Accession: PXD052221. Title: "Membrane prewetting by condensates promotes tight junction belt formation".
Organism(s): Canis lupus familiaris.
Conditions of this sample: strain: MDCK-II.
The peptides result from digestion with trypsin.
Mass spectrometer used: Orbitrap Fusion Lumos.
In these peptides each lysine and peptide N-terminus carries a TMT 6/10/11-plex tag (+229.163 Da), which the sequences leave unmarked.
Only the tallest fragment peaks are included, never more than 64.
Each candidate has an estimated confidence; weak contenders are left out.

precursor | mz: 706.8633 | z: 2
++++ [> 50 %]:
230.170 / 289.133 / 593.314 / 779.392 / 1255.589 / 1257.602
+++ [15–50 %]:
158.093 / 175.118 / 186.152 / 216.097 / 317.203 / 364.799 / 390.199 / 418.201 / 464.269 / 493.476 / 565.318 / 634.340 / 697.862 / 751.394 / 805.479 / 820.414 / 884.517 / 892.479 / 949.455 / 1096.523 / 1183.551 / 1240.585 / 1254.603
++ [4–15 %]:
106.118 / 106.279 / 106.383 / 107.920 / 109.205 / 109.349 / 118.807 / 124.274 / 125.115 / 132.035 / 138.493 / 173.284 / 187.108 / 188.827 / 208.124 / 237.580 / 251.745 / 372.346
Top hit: SFEWLSQMR (0.99)
Modifications: only the fixed ones
Formula: C61[13C]4H98N15[15N]O17S
Monoisotopic mass: 1411.7121 Da
Precursor error: -0.0 ppm
Bonds covered: 6 of 8
Protein's organism: Canis lupus
Ion assignments: y1-17 at 158.093, y1 at 175.118, int(SQ) at 216.097, whole tag at 230.170, y2-17 at 289.133, b1 at 317.203, b2 at 464.269, a3 at 565.318, b3 at 593.314, y5 at 634.340, prec-18^2 at 697.862, a4 at 751.394, b4 at 779.392, y6 at 820.414, b5 at 892.479, y7 at 949.455, y8 at 1096.523